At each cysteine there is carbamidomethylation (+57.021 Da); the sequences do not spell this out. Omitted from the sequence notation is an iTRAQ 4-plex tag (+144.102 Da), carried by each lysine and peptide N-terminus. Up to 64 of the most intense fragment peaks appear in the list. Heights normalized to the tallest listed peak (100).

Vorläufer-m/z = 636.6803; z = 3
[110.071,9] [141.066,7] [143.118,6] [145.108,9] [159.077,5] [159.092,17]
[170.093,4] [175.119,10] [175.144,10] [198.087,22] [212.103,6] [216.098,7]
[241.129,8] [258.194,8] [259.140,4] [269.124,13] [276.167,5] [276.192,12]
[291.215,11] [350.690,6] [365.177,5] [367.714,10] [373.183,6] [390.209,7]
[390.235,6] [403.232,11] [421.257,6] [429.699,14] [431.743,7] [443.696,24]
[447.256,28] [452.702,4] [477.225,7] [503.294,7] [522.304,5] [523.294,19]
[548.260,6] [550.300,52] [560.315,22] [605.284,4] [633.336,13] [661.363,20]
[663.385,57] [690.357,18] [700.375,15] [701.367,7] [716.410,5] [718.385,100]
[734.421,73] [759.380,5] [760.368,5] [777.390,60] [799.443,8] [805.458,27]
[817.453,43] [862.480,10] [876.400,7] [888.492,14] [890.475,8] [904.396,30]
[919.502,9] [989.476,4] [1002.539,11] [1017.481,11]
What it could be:
1. IYELAAGGTAVGTGLNTR, confident, 99%
Modified residues: only the fixed ones
Calculated mass: 1907.0234 Da
Precursor mass error: -2.3 ppm
Bonds covered: 17 of 17
From protein: Fumarate hydratase, mitochondrial (Fh, P97807)
Measured neutral mass: 1907.019 Da
Fragment annotation: 141.066 int GT-H2O, 145.108 intact tag, 159.077 int GT, 175.119 y1, 198.087 int NT-H2O, 216.098 int NT, 258.194 b1, 259.140 y2-NH3, 276.167 y2, 350.690 y7-H2O^2+, 373.183 y3-NH3, 390.209 y3, 421.257 b2, 503.294 y4, 522.304 a3, 550.300 b3, 560.315 y5, 661.363 y6, 663.385 b4, 700.375 y7-H2O, 716.410 b5-H2O, 718.385 y7, 734.421 b5, 799.443 y8-H2O, 805.458 b6, 817.453 y8, 862.480 b7, 888.492 y9, 919.502 b8, 1002.539 b9-H2O

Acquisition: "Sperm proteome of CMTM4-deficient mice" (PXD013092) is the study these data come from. The sample originates from Mus musculus. Cleavage enzyme: trypsin. Instrument = Q Exactive.